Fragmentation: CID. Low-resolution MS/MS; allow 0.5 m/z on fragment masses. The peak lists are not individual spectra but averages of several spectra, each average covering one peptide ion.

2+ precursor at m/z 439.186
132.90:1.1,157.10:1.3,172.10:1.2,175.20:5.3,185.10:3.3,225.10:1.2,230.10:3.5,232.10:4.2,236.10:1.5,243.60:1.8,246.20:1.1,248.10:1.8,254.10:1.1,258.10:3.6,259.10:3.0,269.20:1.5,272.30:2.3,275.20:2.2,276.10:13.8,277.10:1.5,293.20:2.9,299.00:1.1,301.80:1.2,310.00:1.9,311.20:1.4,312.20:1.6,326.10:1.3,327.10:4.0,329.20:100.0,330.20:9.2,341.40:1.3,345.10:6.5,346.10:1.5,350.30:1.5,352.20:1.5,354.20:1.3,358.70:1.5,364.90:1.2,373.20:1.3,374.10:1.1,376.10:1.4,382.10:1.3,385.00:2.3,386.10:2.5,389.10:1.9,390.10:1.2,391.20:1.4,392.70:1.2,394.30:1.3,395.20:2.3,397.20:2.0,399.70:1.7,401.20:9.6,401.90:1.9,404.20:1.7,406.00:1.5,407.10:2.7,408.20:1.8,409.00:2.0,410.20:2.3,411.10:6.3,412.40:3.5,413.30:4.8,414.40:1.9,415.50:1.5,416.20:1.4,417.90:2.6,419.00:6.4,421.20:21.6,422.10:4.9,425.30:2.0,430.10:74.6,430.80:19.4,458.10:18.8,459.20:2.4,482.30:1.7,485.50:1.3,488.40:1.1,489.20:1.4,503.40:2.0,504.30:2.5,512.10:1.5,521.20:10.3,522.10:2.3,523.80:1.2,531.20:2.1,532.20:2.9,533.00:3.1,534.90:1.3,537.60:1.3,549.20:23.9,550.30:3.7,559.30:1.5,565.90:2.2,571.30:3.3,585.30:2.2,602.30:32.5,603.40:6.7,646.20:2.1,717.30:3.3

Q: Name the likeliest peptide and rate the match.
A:
- C(+57.02)DC(+57.02)IPGR [0.99]

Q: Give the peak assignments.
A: y1 (175.20), y2 (232.10), y3 (329.20), y5 (602.30), y6 (717.30), b2 (276.10), b4 (549.20), b5 (646.20), y5-NH3 (585.30), b2-H2O (258.10), b4-H2O (531.20), a4 (521.20), precursor-H2O++ (430.10), b4 M+1 (550.30), y5 M+1 (603.40)

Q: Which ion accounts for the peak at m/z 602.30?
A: Peak at m/z 602.30, assigned y5: the last 5 residues (CIPGR), charge 1+.

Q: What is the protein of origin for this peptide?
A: Cytochrome c oxidase subunit 2 (cox2, P21534), residues 193 to 199.

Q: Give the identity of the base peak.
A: That peak, m/z 329.20, is y3: the last 3 residues (PGR), charge 1+.

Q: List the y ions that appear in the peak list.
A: y1, y2, y3, y5 and y6.